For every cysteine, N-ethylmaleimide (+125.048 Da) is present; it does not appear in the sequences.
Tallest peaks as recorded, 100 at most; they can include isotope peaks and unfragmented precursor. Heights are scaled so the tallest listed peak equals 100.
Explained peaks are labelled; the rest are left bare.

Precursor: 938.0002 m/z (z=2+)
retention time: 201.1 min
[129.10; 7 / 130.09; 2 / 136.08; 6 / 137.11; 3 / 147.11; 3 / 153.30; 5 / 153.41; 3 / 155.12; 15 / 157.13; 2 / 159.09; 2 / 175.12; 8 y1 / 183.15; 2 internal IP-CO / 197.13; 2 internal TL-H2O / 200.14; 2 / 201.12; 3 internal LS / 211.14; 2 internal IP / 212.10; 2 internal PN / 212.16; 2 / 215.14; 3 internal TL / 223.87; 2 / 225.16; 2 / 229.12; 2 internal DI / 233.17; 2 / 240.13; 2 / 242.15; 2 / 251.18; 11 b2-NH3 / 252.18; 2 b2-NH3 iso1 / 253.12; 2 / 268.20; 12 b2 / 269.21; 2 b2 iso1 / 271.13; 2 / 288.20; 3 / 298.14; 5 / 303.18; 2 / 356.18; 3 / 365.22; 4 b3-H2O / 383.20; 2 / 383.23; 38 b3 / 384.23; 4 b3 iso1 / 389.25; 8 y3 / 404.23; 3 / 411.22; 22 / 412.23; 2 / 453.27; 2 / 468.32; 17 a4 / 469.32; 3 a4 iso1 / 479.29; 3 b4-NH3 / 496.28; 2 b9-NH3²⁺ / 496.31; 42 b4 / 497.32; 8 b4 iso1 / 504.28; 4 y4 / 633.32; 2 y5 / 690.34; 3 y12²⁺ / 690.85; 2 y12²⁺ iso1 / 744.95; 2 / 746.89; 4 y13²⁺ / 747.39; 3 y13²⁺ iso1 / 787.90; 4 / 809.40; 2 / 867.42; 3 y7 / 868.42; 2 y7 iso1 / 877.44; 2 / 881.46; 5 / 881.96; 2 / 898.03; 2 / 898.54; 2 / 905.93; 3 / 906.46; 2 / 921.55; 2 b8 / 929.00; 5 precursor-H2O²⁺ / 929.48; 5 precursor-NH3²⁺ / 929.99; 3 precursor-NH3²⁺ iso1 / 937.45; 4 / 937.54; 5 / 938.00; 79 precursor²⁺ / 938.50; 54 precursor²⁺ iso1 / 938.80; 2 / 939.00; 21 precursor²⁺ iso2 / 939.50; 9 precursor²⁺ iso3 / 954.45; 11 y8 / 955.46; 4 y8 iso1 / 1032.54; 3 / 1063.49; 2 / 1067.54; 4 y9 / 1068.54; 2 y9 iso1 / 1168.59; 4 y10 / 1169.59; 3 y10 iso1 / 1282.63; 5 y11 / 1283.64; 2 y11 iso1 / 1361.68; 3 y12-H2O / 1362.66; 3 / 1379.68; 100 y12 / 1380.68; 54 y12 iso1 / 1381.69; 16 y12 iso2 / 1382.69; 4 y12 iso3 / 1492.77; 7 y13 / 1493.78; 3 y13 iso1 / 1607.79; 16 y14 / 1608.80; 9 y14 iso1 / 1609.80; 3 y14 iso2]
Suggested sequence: (+26)-IKDIPNTLSSFEDLTR
Reliability: good
Competing matches: none close
Mods: an acetaldehyde adduct on the N-terminus | Mass error: +3.9 ppm | Share of listed intensity explained: 81% | Backbone bonds with an ion: 12 of 15 | Source protein: Eukaryotic translation initiation factor 3 subunit C (eIF3c, A1ZAX1) | Protein positions: 68-83 | Taxon: Drosophila melanogaster | Observed mass: 1873.986 Da | Stretches of unproven order: I1-K2, S10-F11, L14-T15

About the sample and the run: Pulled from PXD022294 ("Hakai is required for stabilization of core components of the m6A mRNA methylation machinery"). Species: Drosophila melanogaster. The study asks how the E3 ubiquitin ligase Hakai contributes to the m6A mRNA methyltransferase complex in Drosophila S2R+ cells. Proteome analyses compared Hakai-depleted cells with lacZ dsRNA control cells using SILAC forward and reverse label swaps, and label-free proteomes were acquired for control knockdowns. Sample conditions: strain: S2R+; material: cells; genotype: control knockdown (lacZ dsRNA). Protease: trypsin. The measurements used Q Exactive Plus as the mass spectrometer and HCD for fragmentation.